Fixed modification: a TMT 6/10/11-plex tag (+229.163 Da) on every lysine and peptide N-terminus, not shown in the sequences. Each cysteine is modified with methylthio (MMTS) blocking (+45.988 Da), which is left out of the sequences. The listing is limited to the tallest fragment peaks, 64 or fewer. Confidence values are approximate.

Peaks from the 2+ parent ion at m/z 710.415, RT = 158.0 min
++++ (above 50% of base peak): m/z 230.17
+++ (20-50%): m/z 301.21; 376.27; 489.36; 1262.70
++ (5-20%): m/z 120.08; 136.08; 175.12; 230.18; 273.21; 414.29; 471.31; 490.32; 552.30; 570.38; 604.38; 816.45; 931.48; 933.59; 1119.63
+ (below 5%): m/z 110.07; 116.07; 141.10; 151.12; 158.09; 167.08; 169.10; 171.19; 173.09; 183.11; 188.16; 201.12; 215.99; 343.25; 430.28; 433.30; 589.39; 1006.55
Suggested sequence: ALGVMDDLK
Conf.: 0.99
PTMs: only the fixed ones; Chemical formula: C57[13C]8H112N12[15N]2O18S; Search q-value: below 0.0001; Neutral mass: 1418.815 Da; Residues whose order the peaks leave open: M5-D6
Fragment matches: 230.17 [tag ion], 273.21 [a1], 301.21 [b1], 376.27 [y1], 414.29 [b2], 471.31 [b3], 489.36 [y2], 570.38 [b4], 604.38 [y3], 816.45 [b6], 931.48 [b7], 1006.55 [y7], 1119.63 [y8]

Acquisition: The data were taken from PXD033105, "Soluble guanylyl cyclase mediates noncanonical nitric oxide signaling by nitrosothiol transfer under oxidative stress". Organisms in this study: Mus musculus and Rattus norvegicus. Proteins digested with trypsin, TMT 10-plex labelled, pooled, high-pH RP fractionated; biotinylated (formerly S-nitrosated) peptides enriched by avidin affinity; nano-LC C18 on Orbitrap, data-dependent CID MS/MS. The sample was digested using trypsin. Data were collected on Q Exactive HF.